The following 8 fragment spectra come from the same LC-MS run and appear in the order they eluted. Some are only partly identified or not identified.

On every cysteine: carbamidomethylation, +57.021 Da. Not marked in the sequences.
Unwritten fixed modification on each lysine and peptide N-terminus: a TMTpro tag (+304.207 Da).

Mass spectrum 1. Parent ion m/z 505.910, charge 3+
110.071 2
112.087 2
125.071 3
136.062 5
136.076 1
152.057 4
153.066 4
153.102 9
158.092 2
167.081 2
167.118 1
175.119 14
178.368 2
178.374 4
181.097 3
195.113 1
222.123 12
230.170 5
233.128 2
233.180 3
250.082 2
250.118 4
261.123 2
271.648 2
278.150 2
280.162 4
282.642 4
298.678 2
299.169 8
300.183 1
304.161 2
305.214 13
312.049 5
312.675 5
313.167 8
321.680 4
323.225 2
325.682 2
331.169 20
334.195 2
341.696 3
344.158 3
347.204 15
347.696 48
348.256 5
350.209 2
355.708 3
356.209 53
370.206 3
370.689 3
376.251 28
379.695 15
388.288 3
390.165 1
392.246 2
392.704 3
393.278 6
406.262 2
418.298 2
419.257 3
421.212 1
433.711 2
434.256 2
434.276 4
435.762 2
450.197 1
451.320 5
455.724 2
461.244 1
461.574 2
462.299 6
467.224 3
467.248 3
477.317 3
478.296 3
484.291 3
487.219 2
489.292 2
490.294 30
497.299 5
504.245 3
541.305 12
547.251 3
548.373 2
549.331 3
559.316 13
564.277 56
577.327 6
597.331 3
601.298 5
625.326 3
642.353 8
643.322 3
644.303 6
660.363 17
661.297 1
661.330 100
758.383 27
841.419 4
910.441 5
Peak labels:
661.330 → y5
564.277 → y4
490.294 → b2
376.251 → b1
758.383 → y6
331.169 → y5^2
660.363 → b4-98
379.695 → y6^2
175.119 → y1
559.316 → b3-18
305.214 → whole tag
644.303 → y5-17
577.327 → b3
462.299 → a2
348.256 → a1
841.419 → y7-98
282.642 → y4^2
467.224 → y3
643.322 → y5-18
547.251 → y4-17
549.331 → a3
370.689 → y6-18^2
487.219 → int. PPYE
158.092 → y1-17
304.161 → y2
112.087 → immonium R-17
261.123 → int. PY
233.128 → int. PY-28
167.118 → int. PP-28
390.165 → int. PYE
195.113 → int. PP
136.076 → immonium Y
421.212 → y7-98^2
450.197 → y3-17
Putative IDs:
  ANST[Phospho]PPPYER (95%)
Matched intensity: 54%
Cleavages seen: 9 of 9
From protein: RNA-binding protein 14 (Rbm14, Q8C2Q3)
Termini: one end was not made by the enzyme

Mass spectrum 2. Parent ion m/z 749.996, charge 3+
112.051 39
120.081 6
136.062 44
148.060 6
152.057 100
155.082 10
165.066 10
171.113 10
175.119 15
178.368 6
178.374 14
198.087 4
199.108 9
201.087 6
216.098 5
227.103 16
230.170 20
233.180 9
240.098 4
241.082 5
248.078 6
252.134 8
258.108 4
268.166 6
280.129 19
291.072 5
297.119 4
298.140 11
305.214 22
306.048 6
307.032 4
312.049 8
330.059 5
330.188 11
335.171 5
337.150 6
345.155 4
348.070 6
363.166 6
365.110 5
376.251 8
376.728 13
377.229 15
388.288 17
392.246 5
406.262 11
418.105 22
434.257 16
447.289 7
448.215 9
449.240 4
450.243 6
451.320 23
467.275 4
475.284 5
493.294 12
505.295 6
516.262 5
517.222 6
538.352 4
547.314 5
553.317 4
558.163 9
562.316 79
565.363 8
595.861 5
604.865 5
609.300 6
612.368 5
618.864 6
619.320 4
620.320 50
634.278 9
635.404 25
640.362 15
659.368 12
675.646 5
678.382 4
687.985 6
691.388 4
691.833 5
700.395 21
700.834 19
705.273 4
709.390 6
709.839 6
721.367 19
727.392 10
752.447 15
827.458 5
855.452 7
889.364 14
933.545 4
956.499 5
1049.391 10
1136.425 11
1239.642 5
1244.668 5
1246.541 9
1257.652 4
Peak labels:
305.214 → whole tag
280.129 → y5-18^2
640.362 → b3
175.119 → y1
889.364 → y9
493.294 → b2
1136.425 → y11
406.262 → b1
1049.391 → y10
727.392 → b4
634.278 → y6
448.215 → y4
855.452 → b5
709.390 → b4-18
120.081 → immonium F
475.284 → b2-18
612.368 → a3
827.458 → a5
216.098 → y4-17^2
Putative IDs:
  TSFSQEQSCDS[Dehydrated]AGEGSER (35%)
  something unlisted (65%)

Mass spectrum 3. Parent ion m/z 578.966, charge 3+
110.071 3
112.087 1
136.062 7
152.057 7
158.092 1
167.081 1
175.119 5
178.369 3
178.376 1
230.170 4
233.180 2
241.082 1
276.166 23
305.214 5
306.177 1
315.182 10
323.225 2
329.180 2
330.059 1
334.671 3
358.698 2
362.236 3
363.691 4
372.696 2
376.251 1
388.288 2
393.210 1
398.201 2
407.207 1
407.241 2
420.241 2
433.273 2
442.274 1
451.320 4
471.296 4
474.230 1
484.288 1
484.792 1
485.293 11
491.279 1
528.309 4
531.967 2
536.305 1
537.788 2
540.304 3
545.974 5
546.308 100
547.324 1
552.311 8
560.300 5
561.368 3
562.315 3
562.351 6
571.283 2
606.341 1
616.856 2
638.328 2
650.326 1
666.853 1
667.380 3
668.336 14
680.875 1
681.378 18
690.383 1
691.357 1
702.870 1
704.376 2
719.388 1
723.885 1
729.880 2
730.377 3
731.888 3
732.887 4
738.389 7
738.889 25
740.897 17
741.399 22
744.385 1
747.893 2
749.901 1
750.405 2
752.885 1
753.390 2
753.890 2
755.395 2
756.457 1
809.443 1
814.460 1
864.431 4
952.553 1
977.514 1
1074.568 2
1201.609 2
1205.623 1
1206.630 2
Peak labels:
546.308 → parent-98^3
276.166 → y2
681.378 → b11-98^2
668.336 → y6-98
485.293 → b7^2
175.119 → y1
305.214 → whole tag
528.309 → b3-18
362.236 → b1
334.671 → y6-98^2
571.283 → y5-98
616.856 → b10-98^2
474.230 → y4-98
952.553 → b7-17
112.087 → immonium R-17
756.457 → b5
158.092 → y1-17
Putative IDs:
  GPSPLGRPPS[Phospho]ETR (99%)
Matched intensity: 44%
Cleavages seen: 5 of 12
From protein: Melanoma inhibitory activity protein 2 (Mia2, Q91ZV0)
Termini: one end was not made by the enzyme

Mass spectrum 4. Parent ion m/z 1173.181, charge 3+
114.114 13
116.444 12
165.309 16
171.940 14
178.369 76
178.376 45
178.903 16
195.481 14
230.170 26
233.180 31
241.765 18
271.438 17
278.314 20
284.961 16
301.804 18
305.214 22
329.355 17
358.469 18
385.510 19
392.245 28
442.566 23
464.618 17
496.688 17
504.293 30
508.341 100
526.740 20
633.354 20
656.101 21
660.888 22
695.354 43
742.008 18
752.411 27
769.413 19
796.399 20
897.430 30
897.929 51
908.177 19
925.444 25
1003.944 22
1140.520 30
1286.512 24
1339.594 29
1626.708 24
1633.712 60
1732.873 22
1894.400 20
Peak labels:
508.341 → y2
897.929 → y14-98^2 iso1
695.354 → b4
1140.520 → parent-98^3
897.430 → y14-98^2
504.293 → y6^2
1339.594 → b11
392.245 → b1
752.411 → y4
925.444 → b6
1626.708 → b14
305.214 → whole tag
796.399 → b5
Putative IDs:
  SSSETEGEGGNTADAS[Phospho]SEEEGDRVEDGK (50%)
  SSSETEGEGGNTADASS[Phospho]EEEGDRVEDGK (35%)
These differ only in where the modification sits.
From protein: Hepatoma-derived growth factor-related protein 3 (Hdgfl3, Q9JMG7)

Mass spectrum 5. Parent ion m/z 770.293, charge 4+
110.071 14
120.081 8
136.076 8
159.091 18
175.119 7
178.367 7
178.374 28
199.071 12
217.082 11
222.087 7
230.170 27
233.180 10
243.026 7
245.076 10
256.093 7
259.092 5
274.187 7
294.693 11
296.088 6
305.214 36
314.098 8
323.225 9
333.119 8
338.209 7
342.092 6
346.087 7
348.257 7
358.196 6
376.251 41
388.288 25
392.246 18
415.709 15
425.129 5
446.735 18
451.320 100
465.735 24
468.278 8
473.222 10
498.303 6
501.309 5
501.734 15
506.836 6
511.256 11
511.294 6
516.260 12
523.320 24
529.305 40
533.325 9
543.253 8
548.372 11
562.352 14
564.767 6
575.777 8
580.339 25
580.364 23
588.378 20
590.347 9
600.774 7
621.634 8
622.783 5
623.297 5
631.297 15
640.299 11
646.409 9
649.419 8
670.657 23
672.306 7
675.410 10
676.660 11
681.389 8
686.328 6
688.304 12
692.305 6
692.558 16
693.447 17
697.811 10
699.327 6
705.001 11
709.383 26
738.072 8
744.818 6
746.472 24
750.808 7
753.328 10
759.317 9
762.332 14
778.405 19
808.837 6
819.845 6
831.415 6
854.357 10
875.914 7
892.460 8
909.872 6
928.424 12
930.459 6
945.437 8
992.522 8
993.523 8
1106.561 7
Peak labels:
451.320 → y1
376.251 → b1
305.214 → whole tag
709.383 → b4
580.339 → b3
523.320 → b2
588.378 → y2
778.405 → b5-98
446.735 → y5^2
631.297 → y8-18^2
762.332 → y10^2
110.071 → immonium H
294.693 → y2^2
640.299 → y8^2
511.256 → y6^2
675.410 → y3
697.811 → y9^2
753.328 → y10-18^2
854.357 → y12-98^2
892.460 → y5
681.389 → a4
575.777 → y7^2
120.081 → immonium F
338.209 → y3^2
348.257 → a1
819.845 → y11^2
Putative IDs:
  AFGES[Phospho]S[Phospho]TES[Phospho]DEDEEEGCSHK (50%)
  AFGES[Phospho]ST[Phospho]ES[Phospho]DEDEEEGCSHK (25%)
  AFGESS[Phospho]T[Phospho]ES[Phospho]DEDEEEGCSHK (15%)
  AFGES[Phospho]S[Phospho]T[Phospho]ESDEDEEEGCSHK (5%)
These differ only in where the modification sits.
From protein: E3 ubiquitin-protein ligase PPP1R11 (Ppp1r11, Q8K1L5)

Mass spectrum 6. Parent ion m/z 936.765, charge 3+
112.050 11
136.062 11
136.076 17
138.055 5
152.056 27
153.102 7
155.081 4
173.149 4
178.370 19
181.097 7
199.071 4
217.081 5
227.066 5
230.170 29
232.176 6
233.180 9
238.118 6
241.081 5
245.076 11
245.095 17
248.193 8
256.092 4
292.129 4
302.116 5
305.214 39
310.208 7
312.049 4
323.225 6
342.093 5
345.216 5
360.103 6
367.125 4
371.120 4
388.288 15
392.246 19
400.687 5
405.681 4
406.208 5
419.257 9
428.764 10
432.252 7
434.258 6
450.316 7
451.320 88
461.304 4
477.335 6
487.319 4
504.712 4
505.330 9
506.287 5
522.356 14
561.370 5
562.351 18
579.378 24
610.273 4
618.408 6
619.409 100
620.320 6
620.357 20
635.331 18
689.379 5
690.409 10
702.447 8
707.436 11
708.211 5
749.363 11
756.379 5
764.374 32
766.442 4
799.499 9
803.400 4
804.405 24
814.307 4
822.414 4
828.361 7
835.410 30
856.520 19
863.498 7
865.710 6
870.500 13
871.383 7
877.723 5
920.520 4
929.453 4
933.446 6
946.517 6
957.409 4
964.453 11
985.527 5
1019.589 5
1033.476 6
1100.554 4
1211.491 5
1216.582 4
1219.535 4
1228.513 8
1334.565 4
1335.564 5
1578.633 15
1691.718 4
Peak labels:
619.409 → y3
451.320 → y1
305.214 → whole tag
764.374 → b4
835.410 → b5
856.520 → y6-64
635.331 → b3
1578.633 → b12-98
522.356 → y2
964.453 → b6
505.330 → y2-17
419.257 → b1
799.499 → y5-64
702.447 → y4-64
310.208 → y3^2
432.252 → y5^2
863.498 → y5
360.103 → int. DED
1033.476 → b7-98
342.093 → int. DED-18
302.116 → int. GPM[Oxidation]
1335.564 → b10-98 iso1
506.287 → b2
1019.589 → y7
1691.718 → b13-98
1334.565 → b10-98
920.520 → y6
1219.535 → b9-98
766.442 → y4
Putative IDs:
  NSEEAES[Phospho]GEDEDIVGPM[Oxidation]PAK (98%)
Matched intensity: 45%
Cleavages seen: 13 of 19
From protein: GPALPP motifs-containing protein 1 (Gpalpp1, Q69ZC8)
Termini: one end was not made by the enzyme

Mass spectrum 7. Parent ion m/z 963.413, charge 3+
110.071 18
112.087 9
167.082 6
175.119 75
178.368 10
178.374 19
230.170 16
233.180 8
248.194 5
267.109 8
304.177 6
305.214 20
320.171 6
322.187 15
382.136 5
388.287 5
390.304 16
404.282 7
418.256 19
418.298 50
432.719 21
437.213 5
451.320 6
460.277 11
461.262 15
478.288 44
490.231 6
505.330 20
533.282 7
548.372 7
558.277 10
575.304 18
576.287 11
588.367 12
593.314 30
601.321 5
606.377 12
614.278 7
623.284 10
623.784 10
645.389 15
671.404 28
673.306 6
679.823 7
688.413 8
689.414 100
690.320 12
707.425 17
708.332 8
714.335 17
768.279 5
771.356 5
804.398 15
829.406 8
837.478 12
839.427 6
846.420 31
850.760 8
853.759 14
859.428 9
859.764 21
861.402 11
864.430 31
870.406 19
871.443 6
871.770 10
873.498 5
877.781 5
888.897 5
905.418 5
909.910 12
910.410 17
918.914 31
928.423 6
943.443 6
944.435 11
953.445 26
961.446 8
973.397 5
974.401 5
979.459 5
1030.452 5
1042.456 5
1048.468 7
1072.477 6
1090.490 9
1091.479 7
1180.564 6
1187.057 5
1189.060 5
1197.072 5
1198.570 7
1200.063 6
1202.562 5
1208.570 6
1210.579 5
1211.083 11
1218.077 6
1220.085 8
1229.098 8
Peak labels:
689.414 → b4-18
175.119 → y1
418.298 → b1
478.288 → y3
846.420 → y7-18
864.430 → y7
593.314 → y4
432.719 → y7^2
505.330 → b2
305.214 → whole tag
110.071 → immonium H
575.304 → y4-18
714.335 → y12-98^2
707.425 → b4
390.304 → a1
461.262 → y3-17
606.377 → b3
588.367 → b3-18
576.287 → y4-17
460.277 → y3-18
623.784 → y10^2 iso1
623.284 → y10^2
112.087 → immonium R-17
1090.490 → y9-18
267.109 → int. HE
961.446 → y8-18
614.278 → y10-18^2
1091.479 → y9-17
679.823 → y11^2
490.231 → y8^2
304.177 → int. FR
873.498 → b6-98
382.136 → int. HED
771.356 → y13-98^2
979.459 → y8
Putative IDs:
  LSTTPS[Phospho]PT[Phospho]NS[Phospho]LHEDGVDDFRR (85%)
  LSTT[Phospho]PS[Phospho]PTNS[Phospho]LHEDGVDDFRR (10%)
These differ only in where the modification sits.
Matched intensity: 52%
Cleavages seen: 11 of 20
From protein: TOX high mobility group box family member 4 (Tox4, Q8BU11)

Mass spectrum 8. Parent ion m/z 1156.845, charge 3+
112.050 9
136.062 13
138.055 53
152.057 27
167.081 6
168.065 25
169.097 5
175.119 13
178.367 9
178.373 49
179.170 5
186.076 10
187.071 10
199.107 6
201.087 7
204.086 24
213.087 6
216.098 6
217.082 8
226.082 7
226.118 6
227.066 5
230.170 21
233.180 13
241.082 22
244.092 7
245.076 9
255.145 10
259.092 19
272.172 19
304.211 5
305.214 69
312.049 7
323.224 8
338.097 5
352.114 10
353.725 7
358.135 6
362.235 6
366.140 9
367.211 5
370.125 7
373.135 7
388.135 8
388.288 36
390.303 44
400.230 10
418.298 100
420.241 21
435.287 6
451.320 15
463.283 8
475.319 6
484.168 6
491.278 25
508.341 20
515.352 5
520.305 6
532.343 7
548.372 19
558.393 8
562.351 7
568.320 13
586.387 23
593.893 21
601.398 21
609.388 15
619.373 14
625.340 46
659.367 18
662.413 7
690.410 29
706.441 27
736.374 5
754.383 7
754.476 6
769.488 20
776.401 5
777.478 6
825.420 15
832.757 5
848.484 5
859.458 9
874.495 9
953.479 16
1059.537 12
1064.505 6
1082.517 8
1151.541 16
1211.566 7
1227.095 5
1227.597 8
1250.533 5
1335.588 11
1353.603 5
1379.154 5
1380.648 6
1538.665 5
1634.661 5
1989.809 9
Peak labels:
418.298 → b1
305.214 → whole tag
625.340 → y7
390.303 → a1
586.387 → b3
593.893 → b6^2
601.398 → int. PAK
769.488 → int. PAPAK
272.172 → y2
1151.541 → y13-98
953.479 → y11
825.420 → y9
175.119 → y1
568.320 → y6
400.230 → y4
255.145 → y2-17
1082.517 → y12
558.393 → a3
754.383 → y8
373.135 → int. EQD
1064.505 → y12-18
226.118 → int. GPA
754.476 → b5
736.374 → y8-18
515.352 → b2
Putative IDs:
  LPAPAKPEQDS[Phospho]DS[Phospho]DS[Phospho]EGAAEGPAGAPR (90%)
Matched intensity: 37%
Cleavages seen: 14 of 26
From protein: NFATC2-interacting protein (Nfatc2ip, O09130)

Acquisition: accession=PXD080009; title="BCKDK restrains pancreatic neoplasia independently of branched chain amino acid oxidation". Sample organism: Mus musculus. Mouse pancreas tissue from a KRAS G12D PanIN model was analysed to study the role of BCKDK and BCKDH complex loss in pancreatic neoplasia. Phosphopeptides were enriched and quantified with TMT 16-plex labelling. Sample details: material: pancreas tissue; extract: phosphopeptide enrichment (Fe-NTA). The proteins were cleaved with trypsin. Instrument and fragmentation method: Orbitrap Fusion Lumos, HCD.